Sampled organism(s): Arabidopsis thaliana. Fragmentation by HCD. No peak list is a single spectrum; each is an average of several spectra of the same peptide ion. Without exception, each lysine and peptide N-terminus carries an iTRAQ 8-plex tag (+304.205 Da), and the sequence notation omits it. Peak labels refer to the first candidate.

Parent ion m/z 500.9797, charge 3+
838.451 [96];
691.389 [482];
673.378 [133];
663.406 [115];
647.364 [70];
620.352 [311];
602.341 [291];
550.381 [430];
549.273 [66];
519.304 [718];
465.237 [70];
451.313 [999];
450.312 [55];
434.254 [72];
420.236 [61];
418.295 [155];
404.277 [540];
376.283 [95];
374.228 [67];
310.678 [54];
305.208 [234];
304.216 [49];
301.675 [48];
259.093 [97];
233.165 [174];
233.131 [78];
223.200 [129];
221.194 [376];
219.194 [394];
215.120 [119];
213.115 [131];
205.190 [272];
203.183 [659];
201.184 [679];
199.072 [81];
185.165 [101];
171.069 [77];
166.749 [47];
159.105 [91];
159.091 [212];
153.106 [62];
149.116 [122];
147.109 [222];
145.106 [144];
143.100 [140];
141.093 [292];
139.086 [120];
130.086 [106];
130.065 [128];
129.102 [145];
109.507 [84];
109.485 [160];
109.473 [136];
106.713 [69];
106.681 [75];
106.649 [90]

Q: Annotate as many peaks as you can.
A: {"cleaved tag": 305.208, "a1": 376.283, "b1": 404.277, "y1": 451.313, "b2": 519.304, "y2": 550.381, "b3-H2O": 602.341, "b3": 620.352, "b4-H2O": 673.378, "b4": 691.389, "b5": 838.451}

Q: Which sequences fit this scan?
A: {"VDTAFIVK": 0.99}

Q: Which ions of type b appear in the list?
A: b1, b2, b3, b4 and b5.

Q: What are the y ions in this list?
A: y1 and y2.

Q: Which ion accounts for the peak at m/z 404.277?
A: m/z 404.277 represents b1, namely the first residue (V), charge 1+.

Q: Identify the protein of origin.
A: Biotin carboxylase, chloroplastic (CAC2, O04983), residues 508 to 515.